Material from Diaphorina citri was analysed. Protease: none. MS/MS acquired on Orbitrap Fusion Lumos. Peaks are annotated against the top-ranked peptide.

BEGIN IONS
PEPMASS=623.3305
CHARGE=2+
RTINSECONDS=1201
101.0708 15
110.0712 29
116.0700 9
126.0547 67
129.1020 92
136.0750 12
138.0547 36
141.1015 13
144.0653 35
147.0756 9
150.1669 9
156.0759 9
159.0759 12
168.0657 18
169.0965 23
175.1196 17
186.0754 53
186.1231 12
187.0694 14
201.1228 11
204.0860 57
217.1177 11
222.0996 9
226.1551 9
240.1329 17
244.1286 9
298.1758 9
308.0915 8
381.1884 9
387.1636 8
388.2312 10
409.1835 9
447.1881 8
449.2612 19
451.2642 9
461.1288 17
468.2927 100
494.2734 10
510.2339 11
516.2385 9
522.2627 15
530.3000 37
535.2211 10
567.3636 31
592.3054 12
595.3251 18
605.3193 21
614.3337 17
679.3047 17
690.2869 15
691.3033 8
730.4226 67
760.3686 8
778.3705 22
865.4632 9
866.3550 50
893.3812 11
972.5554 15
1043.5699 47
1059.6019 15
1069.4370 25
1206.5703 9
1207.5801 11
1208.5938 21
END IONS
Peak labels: {"468.2927": "y4", "730.4226": "y6", "530.3000": "y10++", "567.3636": "y5", "778.3705": "b8", "614.3337": "prec-H2O++", "679.3047": "b7", "175.1196": "y1", "972.5554": "y9", "1059.6019": "y10", "187.0694": "b2", "136.0750": "immonium Y", "159.0759": "a2", "451.2642": "y4-NH3", "516.2385": "b6", "760.3686": "b8-H2O"}
Rank 1: GESGGKYVPPVR, probability 0.99
Modified residues: none
Theoretical neutral mass: 1244.6513 Da
Precursor error: -3.9 ppm
Cleavages seen: 6 of 11
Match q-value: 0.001
Protein match: Eukaryotic translation initiation factor 3 subunit A (LOC103510513, A0A1S3D369)
Residues: 609-620
Observed mass: 1244.646 Da